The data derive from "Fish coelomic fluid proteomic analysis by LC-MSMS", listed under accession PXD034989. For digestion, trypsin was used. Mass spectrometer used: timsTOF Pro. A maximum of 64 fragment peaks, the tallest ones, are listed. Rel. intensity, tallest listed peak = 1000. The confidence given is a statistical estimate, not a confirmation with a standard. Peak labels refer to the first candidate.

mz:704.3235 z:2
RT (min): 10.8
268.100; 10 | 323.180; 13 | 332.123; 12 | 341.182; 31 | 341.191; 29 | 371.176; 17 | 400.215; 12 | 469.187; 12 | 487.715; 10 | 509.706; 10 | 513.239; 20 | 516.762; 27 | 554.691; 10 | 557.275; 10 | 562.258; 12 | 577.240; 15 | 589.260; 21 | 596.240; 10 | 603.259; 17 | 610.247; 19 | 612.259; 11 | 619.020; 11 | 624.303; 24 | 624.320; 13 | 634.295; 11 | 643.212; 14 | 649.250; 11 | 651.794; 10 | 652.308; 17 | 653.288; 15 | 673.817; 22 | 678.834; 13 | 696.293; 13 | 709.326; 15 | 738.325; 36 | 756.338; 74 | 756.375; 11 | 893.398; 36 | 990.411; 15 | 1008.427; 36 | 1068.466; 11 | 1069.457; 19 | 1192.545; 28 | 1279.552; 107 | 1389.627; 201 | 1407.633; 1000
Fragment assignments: parent at 1407.633 | y7 at 756.338 | y9 at 1008.427 | y7-H2O at 738.325 | y8 at 893.398 | y3 at 341.191 | y11 at 1192.545 | a7 at 624.303 | y5 at 513.239 | b7 at 652.308 | b8 at 709.326 | y9-H2O at 990.411 | y3-H2O at 323.180 | b5 at 400.215 | b7-H2O at 634.295
Shortlist: {"AGSALDHGWGDHGK": "99%"}
Mass error: -0.2 ppm; Cleavages seen: 7 of 13